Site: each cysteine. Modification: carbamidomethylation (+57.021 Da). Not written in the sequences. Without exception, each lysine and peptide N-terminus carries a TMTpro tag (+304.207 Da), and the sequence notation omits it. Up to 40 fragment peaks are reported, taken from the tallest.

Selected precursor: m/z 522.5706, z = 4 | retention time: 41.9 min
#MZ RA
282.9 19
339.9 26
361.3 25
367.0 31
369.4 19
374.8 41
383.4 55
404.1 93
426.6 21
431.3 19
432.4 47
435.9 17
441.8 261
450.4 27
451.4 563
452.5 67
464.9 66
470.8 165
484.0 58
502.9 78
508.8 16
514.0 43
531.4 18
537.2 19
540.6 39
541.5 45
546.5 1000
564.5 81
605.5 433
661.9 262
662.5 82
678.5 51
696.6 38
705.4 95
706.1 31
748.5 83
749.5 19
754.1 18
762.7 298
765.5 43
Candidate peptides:
#1 KTQDQISNIK: confident, 99%
Elemental formula: C73[13C]21H162N18[15N]6O27 | Theoretical neutral mass: 2086.2568 Da | Cleavages seen: 7 of 9 | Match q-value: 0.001 | Protein match: LIM and SH3 domain protein 1 (LASP1, Q14847) | Taxon: Homo sapiens
Peak annotations:
m/z 546.5: y2-H2O+
m/z 451.4: y1+
m/z 605.5: b5++
m/z 762.7: b8++
m/z 661.9: b6++
m/z 705.4: b7++
m/z 748.5: y4-NH3+
m/z 564.5: y2+
m/z 452.5: y1+ M+1
m/z 484.0: b3++
m/z 383.4: y4++
m/z 678.5: y3+
m/z 541.5: b4++
m/z 765.5: y4+
m/z 339.9: y3++
m/z 749.5: y4-NH3+ M+1

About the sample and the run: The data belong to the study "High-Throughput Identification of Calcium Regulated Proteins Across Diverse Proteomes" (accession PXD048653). Sample source (organism): Homo sapiens. Sample conditions: strain: HEK293T; material: cell lysate, soluble fraction after heating; treatment: thermal gradient 42-62 °C (PISA); fraction: 2. Peptides were generated by digestion with trypsin. The peptide ions were fragmented by CID; the mass spectrometer was Orbitrap Eclipse. MS2 resolution: low (0.5 m/z tolerance).